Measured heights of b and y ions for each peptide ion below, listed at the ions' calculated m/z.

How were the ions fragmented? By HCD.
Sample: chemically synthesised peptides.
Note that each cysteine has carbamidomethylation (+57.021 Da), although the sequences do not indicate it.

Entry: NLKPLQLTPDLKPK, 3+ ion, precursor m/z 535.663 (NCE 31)
BEGIN PEAKS
147.113=0.050 = y1
228.134=0.120 = b2
244.166=0.170 = y2
283.687=0.020 = b5^2+
347.716=0.180 = b6^2+
349.216=0.440 = y6^2+
356.229=0.030 = b3
372.261=0.050 = y3
399.740=0.070 = y7^2+
404.258=0.040 = b7^2+
453.282=0.020 = b4
454.782=0.110 = b8^2+
485.345=0.160 = y4
566.366=0.080 = b5
600.372=0.090 = y5
617.364=0.020 = b11^2+
625.379=0.030 = y11^2+
689.427=0.050 = y12^2+
694.425=0.420 = b6
697.424=1.000 = y6
798.472=0.150 = y7
807.509=0.140 = b7
908.556=0.040 = b8
911.556=0.070 = y8
END PEAKS

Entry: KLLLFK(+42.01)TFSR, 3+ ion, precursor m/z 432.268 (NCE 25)
BEGIN PEAKS
175.119=0.020 = y1
242.186=0.010 = b2
255.637=0.050 = y4^2+
262.151=0.140 = y2
340.690=0.120 = y5^2+
355.270=0.070 = b3
393.268=0.010 = b6^2+
409.219=0.370 = y3
414.224=0.130 = y6^2+
443.792=0.020 = b7^2+
468.354=0.240 = b4
470.766=0.020 = y7^2+
510.267=1.000 = y4
615.423=0.160 = b5
680.373=0.160 = y5
785.528=0.080 = b6
827.441=0.010 = y6
886.576=0.020 = b7
END PEAKS

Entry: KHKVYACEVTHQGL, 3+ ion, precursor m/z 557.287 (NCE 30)
BEGIN PEAKS
132.102=0.115 = y1
189.123=0.115 = y2
266.161=0.385 = b2
317.182=0.231 = y3
328.698=0.154 = b5^2+
364.216=0.308 = b6^2+
444.231=0.385 = b7^2+
454.241=0.192 = y4
472.219=0.154 = y8^2+
508.753=0.346 = b8^2+
555.289=0.423 = y5
654.357=0.461 = y6
677.340=0.346 = b11^2+
702.851=0.192 = y12^2+
727.425=0.154 = b6
771.380=1.000 = y13^2+
783.400=0.269 = y7
943.430=0.231 = y8
1177.531=0.115 = y10
END PEAKS

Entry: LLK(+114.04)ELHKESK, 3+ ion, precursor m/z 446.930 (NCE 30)
BEGIN PEAKS
147.113=0.090 = y1
227.175=0.130 = b2
234.145=0.270 = y2
314.674=0.060 = y5^2+
356.224=0.030 = b5^2+
363.187=0.110 = y3
371.216=0.090 = y6^2+
435.738=0.080 = y7^2+
469.313=0.040 = b3
491.282=0.190 = y4
553.322=0.050 = b8^2+
556.807=1.000 = y8^2+
598.356=0.040 = b4
613.349=0.710 = y9^2+
628.341=0.120 = y5
741.425=0.130 = y6
870.468=0.140 = y7
END PEAKS

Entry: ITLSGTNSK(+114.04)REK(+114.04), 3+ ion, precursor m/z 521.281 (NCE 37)
BEGIN PEAKS
215.139=0.920 = b2
261.156=0.500 = y1
438.238=0.140 = y5^2+
495.260=0.240 = y6^2+
545.784=0.360 = y7^2+
546.299=0.910 = y3
574.294=0.330 = y8^2+
617.810=0.860 = y9^2+
674.352=0.350 = y10^2+
724.876=0.160 = y11^2+
788.437=0.380 = y4
875.469=1.000 = y5
989.512=0.850 = y6
1090.560=0.290 = y7
1147.581=0.440 = y8
1234.613=0.940 = y9
END PEAKS

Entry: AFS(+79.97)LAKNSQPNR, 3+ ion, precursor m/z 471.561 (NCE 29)
BEGIN PEAKS
175.119=0.120 = y1
193.611=0.110 = y3^2+
219.113=0.140 = b2
289.162=0.040 = y2
358.178=0.050 = y6^2+
386.111=0.030 = b3
386.215=1.000 = y3
422.225=0.210 = y7^2+
457.744=0.260 = y8^2+
514.273=0.190 = y4
597.785=0.100 = y10^2+
601.305=0.230 = y5
698.327=0.070 = b6
715.348=0.390 = y6
843.443=0.130 = y7
914.480=0.030 = y8
END PEAKS

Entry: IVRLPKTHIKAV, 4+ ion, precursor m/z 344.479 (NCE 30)
BEGIN PEAKS
118.086=0.360 = y1
185.134=0.070 = b3^2+
189.123=0.180 = y2
215.655=0.030 = y4^2+
284.184=0.220 = y5^2+
317.218=0.410 = y3
334.708=0.110 = y6^2+
369.261=0.460 = b3
388.252=0.220 = y10^3+
396.264=0.070 = b10^3+
419.943=0.050 = b11^3+
421.275=1.000 = y11^3+
430.302=0.140 = y4
447.282=0.120 = y8^2+
473.303=0.780 = b8^2+
482.345=0.090 = b4
529.845=0.200 = b9^2+
567.361=0.130 = y5
581.875=0.530 = y10^2+
668.409=0.100 = y6
707.493=0.080 = b6
945.599=0.080 = b8
END PEAKS

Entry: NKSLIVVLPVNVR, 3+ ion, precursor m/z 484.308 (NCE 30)
BEGIN PEAKS
175.119=0.040 = y1
243.145=0.030 = b2
292.679=0.270 = y5^2+
328.211=0.030 = b6^2+
349.221=0.040 = y6^2+
377.745=0.020 = b7^2+
388.230=0.060 = y3
443.261=0.030 = b4
487.299=0.070 = y4
556.345=0.140 = b5
584.352=1.000 = y5
655.414=0.300 = b6
697.436=0.130 = y6
754.482=0.200 = b7
796.504=0.070 = y7
867.566=0.010 = b8
END PEAKS

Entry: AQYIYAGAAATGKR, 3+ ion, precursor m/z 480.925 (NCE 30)
BEGIN PEAKS
200.103=0.700 = b2
266.664=0.030 = y5^2+
302.182=0.040 = y6^2+
337.701=0.080 = y7^2+
363.166=0.180 = b3
401.730=0.270 = y9^2+
476.250=0.030 = b4
483.262=1.000 = y10^2+
532.320=0.200 = y5
539.804=0.300 = y11^2+
603.357=0.270 = y6
621.336=0.470 = y12^2+
674.394=0.300 = y7
802.453=0.460 = y9
965.516=0.550 = y10
END PEAKS

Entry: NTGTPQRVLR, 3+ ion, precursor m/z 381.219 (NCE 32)
BEGIN PEAKS
175.119=0.270 = y1
216.098=0.050 = b2
272.190=0.030 = y4^2+
288.203=0.060 = y2
336.219=0.090 = y5^2+
384.746=1.000 = y6^2+
387.271=0.070 = y3
435.269=0.260 = y7^2+
463.780=0.550 = y8^2+
514.304=0.210 = y9^2+
768.484=0.010 = y6
END PEAKS

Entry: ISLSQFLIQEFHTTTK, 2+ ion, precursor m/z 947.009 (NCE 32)
BEGIN PEAKS
147.113=0.170 = y1
201.123=0.590 = b2
248.160=0.170 = y2
314.207=0.090 = b3
349.208=0.200 = y3
401.239=0.160 = b4
450.256=0.330 = y4
529.298=0.080 = b5
552.788=0.050 = y9^2+
587.315=0.500 = y5
676.366=0.250 = b6
682.864=0.080 = y11^2+
734.383=0.400 = y6
746.893=0.050 = y12^2+
789.451=0.100 = b7
790.409=0.160 = y13^2+
846.951=0.100 = y14^2+
863.426=0.390 = y7
890.467=0.110 = y15^2+
991.484=0.810 = y8
1104.568=1.000 = y9
1217.652=0.800 = y10
1364.721=0.650 = y11
1492.779=0.110 = y12
1544.811=0.050 = b13
1579.812=0.140 = y13
END PEAKS

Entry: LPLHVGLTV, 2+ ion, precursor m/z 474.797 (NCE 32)
BEGIN PEAKS
110.071=0.170 = immonium H
118.086=0.480 = y1
211.144=0.120 = b2
219.134=1.000 = y2
309.192=0.120 = b6^2+
332.218=0.020 = y3
365.734=0.020 = b7^2+
416.258=0.060 = b8^2+
418.255=0.210 = y8^2+
461.287=0.190 = b4
488.308=0.040 = y5
560.355=0.200 = b5
617.377=0.890 = b6
625.367=0.120 = y6
730.461=0.520 = b7
738.451=0.150 = y7
831.509=0.150 = b8
835.504=0.440 = y8
END PEAKS